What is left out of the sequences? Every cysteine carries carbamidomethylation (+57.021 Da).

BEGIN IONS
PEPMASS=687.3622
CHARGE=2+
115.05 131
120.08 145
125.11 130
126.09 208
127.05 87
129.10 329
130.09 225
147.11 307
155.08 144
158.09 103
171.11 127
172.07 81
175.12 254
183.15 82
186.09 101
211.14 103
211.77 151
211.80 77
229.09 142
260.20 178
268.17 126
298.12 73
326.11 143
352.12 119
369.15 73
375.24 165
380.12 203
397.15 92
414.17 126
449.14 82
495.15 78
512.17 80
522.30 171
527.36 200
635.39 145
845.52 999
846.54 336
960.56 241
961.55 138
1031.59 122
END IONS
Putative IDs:
  GGNNADPILFSLR | 99%
Modified residues: none
Chemical formula: C60H96N18O19
Monoisotopic mass: 1372.7099 Da
Backbone bonds with an ion: 9 of 12
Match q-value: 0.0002
Observed mass: 1372.710 Da
Order not shown by the fragments: P7-I8, S11-L12
Peaks accounted for: y1 175.12; y3 375.24; y4 522.30; y5 635.39; y7 845.52; y8 960.56; y9 1031.59; b2 115.05; b3 229.09; b5 414.17; y1-NH3 158.09; b4-NH3 326.11; b5-NH3 397.15; b6-NH3 512.17; internal-GN 172.07; internal-PI-CO 183.15; internal-NA 186.09; internal-PI 211.14; F immonium 120.08

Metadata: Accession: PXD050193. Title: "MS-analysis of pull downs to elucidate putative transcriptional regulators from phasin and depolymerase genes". The sample analysed here came from Cupriavidus necator H16. The digestion used trypsin. Spectra from Q Exactive HF. Peaks come from MaxQuant's processed lists, in which most multiply charged fragments are given as 1+.